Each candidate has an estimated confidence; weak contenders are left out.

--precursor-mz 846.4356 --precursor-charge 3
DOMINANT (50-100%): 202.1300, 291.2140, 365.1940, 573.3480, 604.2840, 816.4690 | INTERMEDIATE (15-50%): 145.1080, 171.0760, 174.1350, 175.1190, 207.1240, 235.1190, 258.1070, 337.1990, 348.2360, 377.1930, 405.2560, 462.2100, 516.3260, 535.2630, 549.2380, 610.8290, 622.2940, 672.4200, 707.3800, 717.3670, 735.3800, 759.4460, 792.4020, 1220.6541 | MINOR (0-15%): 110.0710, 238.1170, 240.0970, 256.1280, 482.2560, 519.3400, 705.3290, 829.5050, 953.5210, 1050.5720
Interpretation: (+144.10)-GYP(+15.99)GSIGPTGAAGAP(+15.99)GPHGSVGPAGK(+144.10)
Reliability: 0.70
Annotation: y1 291.2140, y2 348.2360, y4 516.3260, y5 573.3480, y6 672.4200, y7 759.4460, y8 816.4690, y9 953.5210, y10 1050.5720, y12 1220.6541, y12(2+) 610.8290, b1 202.1300, b2 365.1940, b4 535.2630, b5 622.2940, b6 735.3800, b7 792.4020, b5-H2O 604.2840, b6-H2O 717.3670, a1 174.1350, a2 337.1990, a6 707.3800, internal P(+15.99)G 171.0760, internal PH-CO 207.1240, internal PH 235.1190, internal GPT-H2O 238.1170, internal P(+15.99)GS-H2O 240.0970, internal GPT 256.1280, internal P(+15.99)GS 258.1070, internal P(+15.99)GPHG 462.2100, internal P(+15.99)GPHGS 549.2380, imm H 110.0710, whole tag 145.1080

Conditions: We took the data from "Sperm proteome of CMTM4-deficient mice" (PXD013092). The sample analysed here came from Mus musculus. Sample conditions: material: sperm; itraq mix: Cmtm4 knockout and wild type. The protein sample was treated with trypsin for digestion. Acquired on Q Exactive.